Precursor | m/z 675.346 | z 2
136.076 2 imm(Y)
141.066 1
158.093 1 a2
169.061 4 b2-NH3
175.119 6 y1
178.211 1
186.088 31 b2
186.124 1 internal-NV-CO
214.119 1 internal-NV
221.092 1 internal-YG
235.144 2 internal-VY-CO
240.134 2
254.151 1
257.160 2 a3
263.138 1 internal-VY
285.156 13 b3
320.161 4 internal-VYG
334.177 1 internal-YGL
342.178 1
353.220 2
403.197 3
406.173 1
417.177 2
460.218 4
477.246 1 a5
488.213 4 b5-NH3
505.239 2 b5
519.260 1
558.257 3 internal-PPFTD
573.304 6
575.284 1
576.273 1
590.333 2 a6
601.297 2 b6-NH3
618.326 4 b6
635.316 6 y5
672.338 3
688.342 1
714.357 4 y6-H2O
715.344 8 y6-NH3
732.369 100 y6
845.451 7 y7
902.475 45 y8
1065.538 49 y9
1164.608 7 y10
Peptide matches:
1. ANVYGLPPFTDR (confident)
Mods: none; Elemental formula: C62H92N16O18; Matched intensity: 91%; Backbone bonds with an ion: 7 of 11; Protein match: E1 ubiquitin-activating enzyme (LOC113501820, A0A7E5WEQ8); Order not shown by the fragments: A1-N2, P8-D11

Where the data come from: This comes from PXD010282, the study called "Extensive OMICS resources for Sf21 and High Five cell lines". The study's record names Spodoptera frugiperda and Trichoplusia ni. Recorded for this sample: strain: High Five; material: cells; extract: tryptic peptides, high pH reversed-phase prefractionated; method: MaxQuant Andromeda peak list, HCD FTMS. The peptides result from digestion with trypsin. The software merged each recognised isotope cluster into one peak at charge 1.